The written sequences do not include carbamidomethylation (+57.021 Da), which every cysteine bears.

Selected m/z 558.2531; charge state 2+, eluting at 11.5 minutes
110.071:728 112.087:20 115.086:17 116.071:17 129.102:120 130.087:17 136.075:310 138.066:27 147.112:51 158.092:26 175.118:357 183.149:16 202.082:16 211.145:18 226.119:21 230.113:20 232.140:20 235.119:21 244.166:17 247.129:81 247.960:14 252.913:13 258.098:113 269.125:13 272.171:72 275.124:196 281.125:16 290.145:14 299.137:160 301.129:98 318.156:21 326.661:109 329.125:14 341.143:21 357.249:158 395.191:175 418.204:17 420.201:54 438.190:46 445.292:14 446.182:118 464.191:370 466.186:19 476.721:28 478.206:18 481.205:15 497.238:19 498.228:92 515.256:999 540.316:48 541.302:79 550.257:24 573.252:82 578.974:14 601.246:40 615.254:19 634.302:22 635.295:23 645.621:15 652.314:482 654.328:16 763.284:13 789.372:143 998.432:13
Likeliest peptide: YYHHPQDR
Probability correct: 0.99
Monoisotopic mass: 1114.4944 Da
Mass error: -2.5 ppm
Matched intensity: 80%
Protein: Heterogeneous nuclear ribonucleoprotein U-like protein 2 (HNRNPUL2, Q1KMD3)
Measured neutral mass: 1114.492 Da
Order not fixed by the main ion series: none
Ions assigned:
110.071 immonium H
112.087 immonium R-NH3
136.075 immonium Y
158.092 y1-NH3
175.118 y1
226.119 int(PQ)
235.119 int(HP)
247.129 int(HH-CO)
275.124 int(HH)
290.145 y2
299.137 a2
301.129 b4^2
326.661 y5^2
341.143 int(PQD)
395.191 y6^2
418.204 y3
438.190 int(YHH)
446.182 b3-H2O
464.191 b3
476.721 y7^2
478.206 int(HPQD)
498.228 y4-NH3
515.256 y4
573.252 a4
601.246 b4
634.302 y5-H2O
652.314 y5
789.372 y6

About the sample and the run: The biological source of the sample is Homo sapiens. Sample conditions: run type: fraction series; strain: MHCC97H; material: cells; health: hepatocellular carcinoma; method: Q Exactive, data-dependent LC-MS/MS. Dissociation method: HCD.